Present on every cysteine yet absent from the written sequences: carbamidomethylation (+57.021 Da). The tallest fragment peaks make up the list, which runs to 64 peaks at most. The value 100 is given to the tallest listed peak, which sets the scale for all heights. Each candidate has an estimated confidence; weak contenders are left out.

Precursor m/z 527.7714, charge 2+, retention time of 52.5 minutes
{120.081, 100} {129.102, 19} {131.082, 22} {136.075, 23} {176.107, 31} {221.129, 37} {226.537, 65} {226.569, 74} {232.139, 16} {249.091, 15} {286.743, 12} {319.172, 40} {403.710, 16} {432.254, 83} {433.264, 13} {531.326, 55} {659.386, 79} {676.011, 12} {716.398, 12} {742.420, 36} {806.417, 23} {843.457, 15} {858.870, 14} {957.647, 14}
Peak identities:
232.14  y2
319.17  y3
432.25  y4
531.33  y5
659.39  y6
806.42  y7
403.71  y7++
742.42  y7-CH4SO
221.13  a2
249.09  int. TM(ox)
120.08  imm. F
Possible sequences:
  FTM(ox)QVISGR, 99%
Modifications: oxidation on M3 | Molecular formula: C45H75N13O14S | Theoretical neutral mass: 1053.5277 Da | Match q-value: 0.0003 | Observed mass: 1053.528 Da | Order not fixed by the main ion series: F1-T2, G8-R9

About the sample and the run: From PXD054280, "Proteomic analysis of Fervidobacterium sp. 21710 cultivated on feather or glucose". Sample details: organism: Fervidobacterium sp; strain: DSM 21710; genome: CP126500. For digestion, trypsin was used. The mass spectrometer was Orbitrap Exploris 480.